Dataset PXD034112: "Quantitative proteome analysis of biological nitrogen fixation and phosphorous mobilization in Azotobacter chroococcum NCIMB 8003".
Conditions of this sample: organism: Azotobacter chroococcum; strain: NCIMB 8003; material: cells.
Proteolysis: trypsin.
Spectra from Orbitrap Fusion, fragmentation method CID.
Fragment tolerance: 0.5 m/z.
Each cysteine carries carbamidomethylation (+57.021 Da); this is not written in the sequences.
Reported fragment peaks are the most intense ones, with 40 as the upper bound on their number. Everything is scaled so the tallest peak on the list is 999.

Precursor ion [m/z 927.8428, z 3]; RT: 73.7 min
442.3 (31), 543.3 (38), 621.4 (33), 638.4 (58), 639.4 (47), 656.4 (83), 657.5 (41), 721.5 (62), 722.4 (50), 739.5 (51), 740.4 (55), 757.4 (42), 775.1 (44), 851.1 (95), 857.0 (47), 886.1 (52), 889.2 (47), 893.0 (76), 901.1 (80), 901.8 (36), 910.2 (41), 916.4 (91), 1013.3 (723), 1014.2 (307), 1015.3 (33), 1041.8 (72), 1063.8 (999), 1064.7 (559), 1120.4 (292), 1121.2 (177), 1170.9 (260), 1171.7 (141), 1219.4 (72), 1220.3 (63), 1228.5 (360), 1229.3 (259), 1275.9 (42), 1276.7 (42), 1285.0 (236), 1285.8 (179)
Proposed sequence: VNLDTITPEEVQSWKPGETLLLNGK [90%]
PTMs: none; Formula: C124H201N31O41; Calculated monoisotopic mass: 2780.4596 Da; Precursor mass error: +16.9 ppm; Explained intensity: 55%
Peak annotations:
* 442.3 = b4
* 543.3 = b5
* 638.4 = b6-H2O
* 656.4 = b6
* 739.5 = b7-H2O
* 757.4 = b7
* 857.0 = y23³⁺
* 1013.3 = y18²⁺
* 1041.8 = y10
* 1063.8 = y19²⁺
* 1120.4 = y20²⁺
* 1170.9 = y21²⁺
* 1228.5 = y22²⁺
* 1285.0 = y23²⁺